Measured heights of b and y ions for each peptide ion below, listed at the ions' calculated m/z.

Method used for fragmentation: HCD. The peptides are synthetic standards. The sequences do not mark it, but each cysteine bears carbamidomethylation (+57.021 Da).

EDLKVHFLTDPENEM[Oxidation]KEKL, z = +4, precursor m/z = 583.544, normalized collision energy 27
<peaks>
567.279, 999 y9++
599.809, 500 b10++
675.316, 315 y11++
132.102, 210 y1
731.858, 210 y12++
260.197, 131 y2
454.231, 131 y7++
696.366, 131 y17+++
722.383, 131 b6
734.709, 131 y18+++
245.077, 105 b2
435.229, 105 b7++
624.792, 105 y10++
664.370, 105 y5
332.689, 79 y5++
658.672, 79 y16+++
712.856, 79 b12++
734.025, 79 b18+++
805.393, 79 y13++
907.455, 79 y7
361.695, 53 b6++
389.239, 53 y3
517.334, 53 y4
615.973, 53 y15+++
793.412, 53 y6
1133.551, 53 y9
491.771, 26 b8++
585.324, 26 b5
769.878, 26 b13++
869.452, 26 b7
1198.610, 26 b10
</peaks>

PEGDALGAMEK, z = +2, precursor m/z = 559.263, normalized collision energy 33
<peaks>
891.424, 999 y9
1020.467, 719 y10
227.103, 500 b2
535.254, 450 y5
719.376, 280 y7
399.151, 250 b4
407.196, 240 y3
648.339, 200 y6
147.113, 180 y1
276.155, 150 y2
478.233, 130 y4
284.124, 120 b3
711.331, 110 b8
834.403, 90 y8
470.188, 80 b5
640.294, 60 b7
583.272, 50 b6
842.371, 20 b9
971.414, 20 b10
</peaks>

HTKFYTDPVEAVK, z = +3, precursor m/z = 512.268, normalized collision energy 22
<peaks>
447.211, 999 b7++
642.382, 818 y6
321.695, 345 y6++
757.409, 236 y7
645.312, 218 b11++
147.113, 164 y1
699.369, 164 y12++
609.793, 127 b10++
694.846, 127 b12++
893.415, 127 b7
339.174, 109 b5++
858.457, 109 y8
317.218, 91 y3
389.698, 91 b6++
446.261, 54 y4
648.845, 54 y11++
677.341, 54 b5
778.388, 54 b6
239.114, 18 b2
379.208, 18 y7++
545.272, 18 b9++
</peaks>

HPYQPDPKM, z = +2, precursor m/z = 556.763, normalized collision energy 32
<peaks>
375.206, 999 y3
235.119, 670 b2
738.321, 435 b6
278.153, 282 y2
526.241, 188 b4
975.460, 165 y8
587.286, 118 y5
878.408, 71 y7
150.058, 59 y1
835.373, 59 b7
488.234, 47 y8++
</peaks>